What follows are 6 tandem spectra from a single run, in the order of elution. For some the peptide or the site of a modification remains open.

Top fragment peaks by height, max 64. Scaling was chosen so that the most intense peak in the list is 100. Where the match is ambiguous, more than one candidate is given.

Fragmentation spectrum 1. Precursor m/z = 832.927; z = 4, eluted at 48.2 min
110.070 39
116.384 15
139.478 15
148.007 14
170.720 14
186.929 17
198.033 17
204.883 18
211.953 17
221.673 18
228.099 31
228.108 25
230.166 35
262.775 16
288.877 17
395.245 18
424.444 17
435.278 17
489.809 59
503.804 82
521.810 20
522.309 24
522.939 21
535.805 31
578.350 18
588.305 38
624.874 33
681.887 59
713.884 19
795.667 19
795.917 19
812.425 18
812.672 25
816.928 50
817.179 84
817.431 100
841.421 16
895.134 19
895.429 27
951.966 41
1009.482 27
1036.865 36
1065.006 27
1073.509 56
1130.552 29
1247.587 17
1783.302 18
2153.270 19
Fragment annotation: y8^2 = 588.305, y13^2 = 895.429, y14^2 +L = 951.966, y15^2 +D = 1009.482, y16^2 +Q = 1073.509, b5^2 = 535.805, b8^2 +IQD = 713.884, y16-17^2 = 1065.006, parent-64^4 = 816.928, immonium H = 110.070, whole tag = 230.166, parent-64^4 iso1 = 817.179, parent-64^4 iso2 = 817.431
Sequence: [TMT6plex]-K[TMT6plex]M[Oxidation]QAHIQDLEEQLDEEEGARQK[TMT6plex]
Probability: 90%
Other possibilities: none close
Intensity explained: 41%; From protein: Myosin-10 (Myh10, Q61879); Protein positions: 947-968; Order not shown by the fragments: K1-H5, E10-D14, E15-K22

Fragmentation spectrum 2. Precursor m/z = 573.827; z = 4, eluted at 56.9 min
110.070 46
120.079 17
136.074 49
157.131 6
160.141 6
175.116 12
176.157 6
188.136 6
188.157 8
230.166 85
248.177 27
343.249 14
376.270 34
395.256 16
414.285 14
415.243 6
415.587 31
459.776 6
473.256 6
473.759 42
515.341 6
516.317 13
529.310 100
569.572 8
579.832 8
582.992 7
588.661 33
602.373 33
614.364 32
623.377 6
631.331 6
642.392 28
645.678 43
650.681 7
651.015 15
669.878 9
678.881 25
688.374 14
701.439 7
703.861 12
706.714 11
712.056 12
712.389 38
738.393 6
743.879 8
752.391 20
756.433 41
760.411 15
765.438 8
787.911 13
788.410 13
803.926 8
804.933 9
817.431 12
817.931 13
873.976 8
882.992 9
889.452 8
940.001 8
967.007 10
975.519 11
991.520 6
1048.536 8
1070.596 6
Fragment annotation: y1 +K[TMT6plex] = 376.270, y5^2 = 395.256, y6^2 +E = 459.776, y7^2 +L = 516.317, y9^3 +GR = 415.587, y13^3 = 588.661, y14^2 +D = 940.001, y15^2 +A = 975.519, y15^3 = 650.681, b1 +[TMT6plex]-L = 343.249, b2 +A = 414.285, b3 +D = 529.310, b4 +I = 642.392, b5 +N = 756.433, b7 +YE = 1048.536, b9^2 +GR = 631.331, b11^2 +LE = 752.391, b12^2 +A = 787.911, y2-17 = 515.341, y3-17 = 602.373, y4-17 = 701.439, y9-17^2 = 614.364, y10-17^2 = 678.881, y11-17^2 = 760.411, y12-17^2 = 817.431, y13-17^2 = 873.976, y15-17^2 = 967.007, b11-17^2 = 743.879, parent-17^4 = 569.572, immonium Y = 136.074, whole tag = 230.166, y15^3 iso1 = 651.015, b12^2 iso1 = 788.410, y12-17^2 iso1 = 817.931
Sequence: [TMT6plex]-LADINYEGRLEAVSRK[TMT6plex]
Probability: 99%
Other possibilities: none close
Intensity explained: 64%; From protein: Nuclear pore complex protein Nup98-Nup96 (Nup98, Q6PFD9); Protein positions: 843-858; Order not shown by the fragments: Y6-E7, G8-R9, V13-R15

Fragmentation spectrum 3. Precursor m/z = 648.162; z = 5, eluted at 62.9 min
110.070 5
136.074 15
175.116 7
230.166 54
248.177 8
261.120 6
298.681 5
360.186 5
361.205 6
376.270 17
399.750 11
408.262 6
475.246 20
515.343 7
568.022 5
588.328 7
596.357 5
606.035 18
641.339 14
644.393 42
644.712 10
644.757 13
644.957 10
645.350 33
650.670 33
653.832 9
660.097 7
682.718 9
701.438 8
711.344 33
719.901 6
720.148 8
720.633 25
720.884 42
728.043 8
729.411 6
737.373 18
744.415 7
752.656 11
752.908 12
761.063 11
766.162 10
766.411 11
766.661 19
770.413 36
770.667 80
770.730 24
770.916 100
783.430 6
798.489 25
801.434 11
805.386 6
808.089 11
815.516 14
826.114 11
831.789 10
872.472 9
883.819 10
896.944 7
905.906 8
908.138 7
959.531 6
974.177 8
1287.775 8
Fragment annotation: y1 +K[TMT6plex] = 376.270, y5 = 815.516, y5^2 = 408.262, y9 = 1287.775, y9^2 = 644.393, y11^3 +GK[TMT6plex] = 568.022, y12^3 +N = 606.035, y14^3 +DD = 682.718, y18^3 = 831.789, y20^3 +GV = 883.819, y22^3 +NL = 959.531, b1 +[TMT6plex]-M = 361.205, b2 +N = 475.246, b3 +L = 588.328, b4 +G = 645.350, b5 +V = 744.415, b6 +G = 801.434, b7 +A = 872.472, b10^2 +YRD = 653.832, b11^2 +D = 711.344, b14^3 +NGK[TMT6plex] = 650.670, b16^3 +PY = 737.373, b18^3 +VL = 808.089, y2-17 = 515.343, y4-17 = 701.438, y5-17 = 798.489, y5-17^2 = 399.750, b6-18 = 783.430, parent-17^5 = 644.757, int PY = 261.120, int PYV = 360.186, immonium Y = 136.074, whole tag = 230.166, parent-17^5 iso1 = 644.957
Sequence: [TMT6plex]-MNLGVGAYRDDNGK[TMT6plex]PYVLPSVRK[TMT6plex]
Probability: 99%
Other possibilities: none close
Intensity explained: 49%; From protein: Aspartate aminotransferase, mitochondrial (Got2, P05202); Protein positions: 60-82; Order not shown by the fragments: Y8-R9, G13-K14, P15-Y16, V17-L18, P19-R22

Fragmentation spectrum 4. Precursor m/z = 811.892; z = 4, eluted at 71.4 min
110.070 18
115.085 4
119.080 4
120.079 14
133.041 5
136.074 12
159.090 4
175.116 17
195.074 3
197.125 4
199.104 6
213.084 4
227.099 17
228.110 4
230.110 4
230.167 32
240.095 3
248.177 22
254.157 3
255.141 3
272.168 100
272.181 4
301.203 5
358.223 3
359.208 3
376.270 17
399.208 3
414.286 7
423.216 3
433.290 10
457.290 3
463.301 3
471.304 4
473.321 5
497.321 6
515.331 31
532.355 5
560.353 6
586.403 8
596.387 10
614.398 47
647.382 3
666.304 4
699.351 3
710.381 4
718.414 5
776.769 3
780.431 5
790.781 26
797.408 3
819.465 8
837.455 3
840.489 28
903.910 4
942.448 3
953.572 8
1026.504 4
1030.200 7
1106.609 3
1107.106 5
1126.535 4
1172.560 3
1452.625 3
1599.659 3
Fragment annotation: y1 +R = 175.116, y2 +P = 272.168, b1 +[TMT6plex]-A = 301.203, b2 +L = 414.286, b3 +T = 515.331, b4 +V = 614.398, b6 +PE = 840.489, b7 +L = 953.572, y2-18 = 254.157, y2-17 = 255.141, b3-18 = 497.321, b4-18 = 596.387, a4 = 586.403, int VP = 197.125, int PE-28 = 199.104, int DP = 213.084, int PE = 227.099, int TQ = 230.110, immonium F = 120.079, immonium C(cam) = 133.041, whole tag = 230.167
Sequence: [TMT6plex]-ALTVPELTQQMFDSK[TMT6plex]NM[Oxidation]M[Oxidation]AAC[Carbamidomethyl]DPR
Probability: 35%
Other possibilities: [TMT6plex]-ALTVPELTQQM[Oxidation]FDSK[TMT6plex]NMM[Oxidation]AAC[Carbamidomethyl]DPR (30%); [TMT6plex]-ALTVPELTQQM[Oxidation]FDSK[TMT6plex]NM[Oxidation]MAAC[Carbamidomethyl]DPR (25%)

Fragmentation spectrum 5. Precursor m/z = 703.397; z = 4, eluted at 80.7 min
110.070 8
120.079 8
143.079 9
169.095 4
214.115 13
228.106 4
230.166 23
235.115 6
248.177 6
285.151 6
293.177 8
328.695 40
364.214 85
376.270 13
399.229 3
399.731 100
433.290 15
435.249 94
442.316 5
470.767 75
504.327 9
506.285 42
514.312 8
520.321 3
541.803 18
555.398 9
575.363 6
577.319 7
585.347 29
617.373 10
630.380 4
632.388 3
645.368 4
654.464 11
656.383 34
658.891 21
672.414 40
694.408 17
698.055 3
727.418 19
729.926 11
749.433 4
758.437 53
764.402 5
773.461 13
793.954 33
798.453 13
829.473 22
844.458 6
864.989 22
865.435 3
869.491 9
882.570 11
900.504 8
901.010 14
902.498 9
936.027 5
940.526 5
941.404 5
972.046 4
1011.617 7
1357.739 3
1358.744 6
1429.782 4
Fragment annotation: y1 +K[TMT6plex] = 376.270, y2 +G = 433.290, y3 +A = 504.327, y4 +A = 575.363, y5 +P = 672.414, y6 +T = 773.461, y7 +E = 902.498, y8^2 +K[TMT6plex] = 630.380, y9^2 +G = 658.891, y10^2 +A = 694.408, y11^2 +A = 729.926, y12^2 +G = 758.437, y13^2 +A = 793.954, y14^2 +A = 829.473, y15^2 +A = 864.989, y16^2 +A = 900.504, y17^2 +A = 936.027, b4 = 514.312, b5 +A = 585.347, b6 +A = 656.383, b7 +A = 727.418, b8 +A = 798.453, b9 +A = 869.491, b10 +A = 940.526, y12-18^2 = 749.433, int AAA = 214.115, int AAAA = 285.151, int GK[TMT6plex]ET = 645.368, whole tag = 230.166, y16^2 iso1 = 901.010
Sequence: [TMT6plex]-AAAAAAAAAAAAAAAGAAGK[TMT6plex]ETPAAGK[TMT6plex]
Probability: 99%
Other possibilities: none close
Intensity explained: 44%; From protein: Solute carrier family 12 member 2 (Slc12a2, P55012); Protein positions: 90-116; Order not shown by the fragments: A1-A4

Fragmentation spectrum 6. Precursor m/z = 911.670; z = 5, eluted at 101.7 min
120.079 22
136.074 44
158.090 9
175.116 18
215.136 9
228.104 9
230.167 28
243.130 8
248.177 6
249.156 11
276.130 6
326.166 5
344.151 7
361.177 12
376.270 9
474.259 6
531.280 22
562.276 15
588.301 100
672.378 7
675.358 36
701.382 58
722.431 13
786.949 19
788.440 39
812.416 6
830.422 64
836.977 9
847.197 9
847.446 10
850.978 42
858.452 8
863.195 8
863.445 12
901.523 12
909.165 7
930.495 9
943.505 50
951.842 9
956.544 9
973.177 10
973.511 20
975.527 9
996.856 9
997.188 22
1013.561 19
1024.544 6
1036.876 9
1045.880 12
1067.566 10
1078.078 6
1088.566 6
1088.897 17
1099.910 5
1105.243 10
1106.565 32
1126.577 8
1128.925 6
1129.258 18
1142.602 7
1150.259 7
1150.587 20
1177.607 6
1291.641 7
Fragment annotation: y1 +R = 175.116, y3 +GE = 361.177, y4 +L = 474.259, y5 +G = 531.280, y6 +G = 588.301, y7 +L = 701.382, y8 +E = 830.422, y9 +L = 943.505, y10 +Y = 1106.565, y11 +A = 1177.607, y12 +N = 1291.641, b3 +[TMT6plex]-C[Carbamidomethyl]AT = 562.276, b4 +I = 675.358, b5 +L = 788.440, b6 +L = 901.523, b9^2 +QGK[TMT6plex] = 722.431, b10^2 +E = 786.949, b11^2 +Q = 850.978, b14^2 +PLD = 1013.561, b15^2 +E = 1078.078, b16^2 +E = 1142.602, b19^3 +M[Oxidation]K[TMT6plex]E = 973.177, b20^3 +A = 996.856, b21^3 +F = 1045.880, b22^3 +Q = 1088.566, b23^3 +N = 1126.577, b24^3 +A = 1150.259, y1-17 = 158.090, y3-17 = 344.151, y8-18 = 812.416, int TI = 215.136, int LE = 243.130, int FQ = 276.130, int PLD = 326.166, int QGK[TMT6plex]E = 672.378, immonium F = 120.079, immonium Y = 136.074, whole tag = 230.167, b19^3 iso1 = 973.511, b20^3 iso1 = 997.188, b22^3 iso1 = 1088.897, b24^3 iso1 = 1150.587
Sequence: [TMT6plex]-C[Carbamidomethyl]ATILLQGK[TMT6plex]EQPLDEEM[Oxidation]K[TMT6plex]EAFQNAYLELGGLGER
Probability: 99%
Other possibilities: none close
Intensity explained: 81%; From protein: Sodium/potassium-transporting ATPase subunit alpha-3 (Atp1a3, Q6PIC6); Protein positions: 508-541; Order not shown by the fragments: C1-T3, Q7-K9, P12-D14, M17-E19, G32-E33

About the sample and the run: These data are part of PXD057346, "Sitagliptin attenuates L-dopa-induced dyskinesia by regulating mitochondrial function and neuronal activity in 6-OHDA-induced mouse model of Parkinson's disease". Organism(s): Mus musculus. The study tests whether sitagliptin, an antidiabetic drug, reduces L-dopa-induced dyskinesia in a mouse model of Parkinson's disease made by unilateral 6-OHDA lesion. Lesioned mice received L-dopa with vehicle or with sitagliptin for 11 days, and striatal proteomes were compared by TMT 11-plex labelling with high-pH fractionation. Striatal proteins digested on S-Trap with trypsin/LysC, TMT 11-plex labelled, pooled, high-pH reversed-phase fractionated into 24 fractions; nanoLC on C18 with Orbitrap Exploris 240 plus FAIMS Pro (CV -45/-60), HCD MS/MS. Recorded for this sample: run type: fraction series; material: striatum; mixed conditions: vehicle + L-dopa and sitagliptin + L-dopa; fraction: fraction 07. Proteolytic enzyme: trypsin. Instrument used: Orbitrap Exploris 240. Fragmentation used: HCD.